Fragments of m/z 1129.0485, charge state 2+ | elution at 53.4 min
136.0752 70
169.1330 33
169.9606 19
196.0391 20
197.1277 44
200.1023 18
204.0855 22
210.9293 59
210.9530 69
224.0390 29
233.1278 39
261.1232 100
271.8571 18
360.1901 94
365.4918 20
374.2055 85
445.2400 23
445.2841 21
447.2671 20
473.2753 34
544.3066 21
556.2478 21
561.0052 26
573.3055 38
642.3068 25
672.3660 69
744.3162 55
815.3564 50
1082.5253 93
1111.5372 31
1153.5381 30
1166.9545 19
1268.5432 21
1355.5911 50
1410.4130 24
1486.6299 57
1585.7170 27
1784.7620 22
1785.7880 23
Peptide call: VPYIAQVMSDAPAVASTDYMK
Confidence: 99%
Next best: none
PTMs: none; Formula: C100H157N23O32S2; Theoretical neutral mass: 2256.0806 Da; Mass error: +0.8 ppm; Intensity explained: 63%; Backbone bonds with an ion: 12 of 20
Fragment matches: immonium Y 136.0752; a2 169.1330; b2 197.1277; AQ internal 200.1023; y2-NH3 261.1232; b3 360.1901; PYI internal 374.2055; PYIA internal 445.2400; b4 473.2753; b5 544.3066; y4 556.2478; b6 672.3660; y6 744.3162; y7 815.3564; y10 1082.5253; y11 1153.5381; y13 1355.5911; y14 1486.6299; y15 1585.7170

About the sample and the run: The proteins underwent trypsin digestion. Mass spectrometer: Q Exactive HF.